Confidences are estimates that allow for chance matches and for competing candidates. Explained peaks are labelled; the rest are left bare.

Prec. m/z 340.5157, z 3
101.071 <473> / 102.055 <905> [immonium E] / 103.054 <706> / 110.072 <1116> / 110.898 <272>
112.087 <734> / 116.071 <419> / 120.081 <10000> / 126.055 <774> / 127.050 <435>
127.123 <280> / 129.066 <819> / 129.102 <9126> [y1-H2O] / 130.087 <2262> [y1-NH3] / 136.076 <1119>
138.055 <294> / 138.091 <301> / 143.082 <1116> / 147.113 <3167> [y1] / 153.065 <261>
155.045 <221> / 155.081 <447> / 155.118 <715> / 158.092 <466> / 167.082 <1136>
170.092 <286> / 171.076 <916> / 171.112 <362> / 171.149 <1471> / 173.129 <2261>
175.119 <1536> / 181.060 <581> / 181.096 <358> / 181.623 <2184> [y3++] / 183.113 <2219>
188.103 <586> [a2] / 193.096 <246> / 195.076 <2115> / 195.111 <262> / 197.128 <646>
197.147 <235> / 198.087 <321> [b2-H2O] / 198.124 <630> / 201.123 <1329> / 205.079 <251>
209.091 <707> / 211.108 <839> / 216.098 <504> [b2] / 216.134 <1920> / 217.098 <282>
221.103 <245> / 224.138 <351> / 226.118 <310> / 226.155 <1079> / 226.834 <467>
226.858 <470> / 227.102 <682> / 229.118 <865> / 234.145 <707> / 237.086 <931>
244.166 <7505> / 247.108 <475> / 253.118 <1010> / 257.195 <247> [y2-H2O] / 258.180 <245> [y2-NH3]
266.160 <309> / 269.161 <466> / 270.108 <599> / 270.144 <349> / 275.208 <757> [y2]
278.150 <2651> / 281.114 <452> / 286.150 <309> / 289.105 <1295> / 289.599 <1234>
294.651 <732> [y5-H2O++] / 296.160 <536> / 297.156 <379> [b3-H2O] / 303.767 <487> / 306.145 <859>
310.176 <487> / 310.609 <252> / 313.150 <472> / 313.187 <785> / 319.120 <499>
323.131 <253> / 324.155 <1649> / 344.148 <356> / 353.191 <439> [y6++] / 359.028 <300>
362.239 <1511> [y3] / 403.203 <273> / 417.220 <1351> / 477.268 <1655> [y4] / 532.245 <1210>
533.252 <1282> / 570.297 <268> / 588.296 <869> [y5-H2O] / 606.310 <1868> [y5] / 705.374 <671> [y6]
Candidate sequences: {"NTVVEDSKK": "99%"}
Calculated monoisotopic mass: 1018.5295 Da; Intensity explained: 27%; Bond coverage: 7 of 8; Taxon: Drosophila melanogaster; Neutral mass: 1018.525 Da

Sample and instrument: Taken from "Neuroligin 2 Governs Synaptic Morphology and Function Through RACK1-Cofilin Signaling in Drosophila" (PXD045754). The sample is from Drosophila melanogaster. Protease used: trypsin. Run on Q Exactive, fragmented with HCD.